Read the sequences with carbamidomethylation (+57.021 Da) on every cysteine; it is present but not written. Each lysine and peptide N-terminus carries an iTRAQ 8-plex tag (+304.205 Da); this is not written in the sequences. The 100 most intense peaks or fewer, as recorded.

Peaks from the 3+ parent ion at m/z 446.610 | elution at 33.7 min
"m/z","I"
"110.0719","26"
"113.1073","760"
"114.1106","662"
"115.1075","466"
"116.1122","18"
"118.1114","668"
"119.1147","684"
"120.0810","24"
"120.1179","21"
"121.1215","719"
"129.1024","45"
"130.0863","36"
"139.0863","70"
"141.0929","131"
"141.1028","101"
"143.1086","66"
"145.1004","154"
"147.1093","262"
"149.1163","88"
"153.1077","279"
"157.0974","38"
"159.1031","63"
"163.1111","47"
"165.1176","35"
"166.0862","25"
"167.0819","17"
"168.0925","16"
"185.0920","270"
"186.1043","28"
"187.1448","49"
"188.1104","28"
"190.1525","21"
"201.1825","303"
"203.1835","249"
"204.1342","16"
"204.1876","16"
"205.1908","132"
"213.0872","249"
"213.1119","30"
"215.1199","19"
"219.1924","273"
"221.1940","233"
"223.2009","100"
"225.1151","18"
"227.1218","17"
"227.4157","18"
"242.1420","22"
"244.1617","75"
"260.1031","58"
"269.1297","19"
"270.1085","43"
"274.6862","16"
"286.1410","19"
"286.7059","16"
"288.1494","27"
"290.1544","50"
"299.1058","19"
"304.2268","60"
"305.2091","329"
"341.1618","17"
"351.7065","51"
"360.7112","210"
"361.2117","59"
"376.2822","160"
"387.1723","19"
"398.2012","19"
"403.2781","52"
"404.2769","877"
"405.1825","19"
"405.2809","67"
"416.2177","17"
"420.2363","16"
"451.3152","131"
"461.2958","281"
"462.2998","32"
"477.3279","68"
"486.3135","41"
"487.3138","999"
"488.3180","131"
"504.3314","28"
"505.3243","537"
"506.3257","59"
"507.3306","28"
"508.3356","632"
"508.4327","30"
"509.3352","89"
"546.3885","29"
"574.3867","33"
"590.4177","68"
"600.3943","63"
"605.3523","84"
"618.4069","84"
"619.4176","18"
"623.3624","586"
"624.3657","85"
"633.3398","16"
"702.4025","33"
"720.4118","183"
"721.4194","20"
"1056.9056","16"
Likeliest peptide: VTLPDGK
P(correct): 0.99
Not ruled out: none
PTMs: only the fixed ones
Chemical formula: C46[13C]14H104N14[15N]2O17
Calculated monoisotopic mass: 1336.8176 Da
Explained intensity: 71%
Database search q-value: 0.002
Peak labels:
m/z 113.1073: reporter
m/z 114.1106: reporter
m/z 115.1075: reporter
m/z 116.1122: reporter
m/z 118.1114: reporter
m/z 119.1147: reporter
m/z 120.1179: reporter
m/z 121.1215: reporter
m/z 185.0920: internal PD-CO
m/z 213.0872: internal PD
m/z 270.1085: internal PDG
m/z 305.2091: whole tag
m/z 351.7065: y4-H2O++
m/z 360.7112: y4++
m/z 361.2117: y4++ M+1
m/z 376.2822: a1
m/z 404.2769: b1
m/z 405.2809: b1 M+1
m/z 451.3152: y1
m/z 477.3279: a2
m/z 487.3138: b2-H2O
m/z 488.3180: b2-H2O M+1
m/z 505.3243: b2
m/z 506.3257: b2 M+1
m/z 507.3306: b2 M+2
m/z 508.3356: y2
m/z 509.3352: y2 M+1
m/z 590.4177: a3
m/z 600.3943: b3-H2O
m/z 605.3523: y3-H2O
m/z 618.4069: b3
m/z 623.3624: y3
m/z 624.3657: y3 M+1
m/z 702.4025: y4-H2O
m/z 720.4118: y4
m/z 721.4194: y4 M+1

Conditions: Origin (species): Capra hircus. Conditions of this sample: strain: Anhui white goat; material: ovary; itraq mix: prepubertal and pubertal ovaries. Digested with trypsin. Instrument used: Q Exactive HF.